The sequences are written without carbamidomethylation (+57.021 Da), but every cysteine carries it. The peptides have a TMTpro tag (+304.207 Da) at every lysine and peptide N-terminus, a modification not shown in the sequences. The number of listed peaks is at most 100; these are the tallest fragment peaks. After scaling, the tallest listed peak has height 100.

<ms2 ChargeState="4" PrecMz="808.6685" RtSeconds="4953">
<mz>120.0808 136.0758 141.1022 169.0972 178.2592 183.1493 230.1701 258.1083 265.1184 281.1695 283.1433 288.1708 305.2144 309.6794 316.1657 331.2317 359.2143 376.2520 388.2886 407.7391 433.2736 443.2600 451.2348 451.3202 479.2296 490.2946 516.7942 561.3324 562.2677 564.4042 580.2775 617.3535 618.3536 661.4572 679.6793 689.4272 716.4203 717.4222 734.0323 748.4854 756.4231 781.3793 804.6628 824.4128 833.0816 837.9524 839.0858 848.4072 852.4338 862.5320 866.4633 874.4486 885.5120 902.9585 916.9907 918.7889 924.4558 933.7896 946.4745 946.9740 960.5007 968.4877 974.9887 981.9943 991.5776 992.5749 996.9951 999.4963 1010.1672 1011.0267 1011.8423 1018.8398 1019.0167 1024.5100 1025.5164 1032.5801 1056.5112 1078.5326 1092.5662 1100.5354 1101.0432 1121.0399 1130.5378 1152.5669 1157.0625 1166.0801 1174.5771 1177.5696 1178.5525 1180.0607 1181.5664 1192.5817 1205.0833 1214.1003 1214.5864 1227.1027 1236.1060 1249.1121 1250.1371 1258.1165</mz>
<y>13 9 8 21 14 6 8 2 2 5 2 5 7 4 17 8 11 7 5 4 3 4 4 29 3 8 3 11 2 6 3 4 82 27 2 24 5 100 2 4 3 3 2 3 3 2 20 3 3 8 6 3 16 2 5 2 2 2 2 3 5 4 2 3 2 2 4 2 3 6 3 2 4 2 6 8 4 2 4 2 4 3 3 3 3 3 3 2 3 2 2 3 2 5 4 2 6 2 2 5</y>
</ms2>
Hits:
  AGGAGVPAFYTSTGYGTLVQEGGSPIK plus a calcium ion in place of two protons (+37.947 Da), site not determined (90%)
Species: Mus musculus
Precursor neutral mass: 3230.645 Da
Explained peaks: {"120.0808": "immonium F", "136.0758": "immonium Y", "141.1022": "int(PA-CO)", "169.0972": "int(PA)", "265.1184": "int(YT)", "305.2144": "tag ion", "316.1657": "int(PAF)", "331.2317": "y3++", "376.2520": "b1", "433.2736": "b2", "451.3202": "y1", "479.2296": "int(PAFY)", "490.2946": "b3", "561.3324": "b4", "564.4042": "y2", "580.2775": "int(PAFYT)", "618.3536": "b5", "661.4572": "y3", "689.4272": "a6", "717.4222": "b6", "748.4854": "y4", "862.5320": "y6", "874.4486": "y14++", "885.5120": "b8", "968.4877": "y16++", "1019.0167": "y17++", "1032.5801": "b9", "1100.5354": "y18++", "1101.0432": "y18++ isotope", "1249.1121": "y21-H2O++", "1258.1165": "y21++"}

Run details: Species of origin: Mus musculus. Sample conditions: material: heart. Proteins were digested with trypsin. MS instrument: Orbitrap Fusion Lumos | fragmentation: HCD.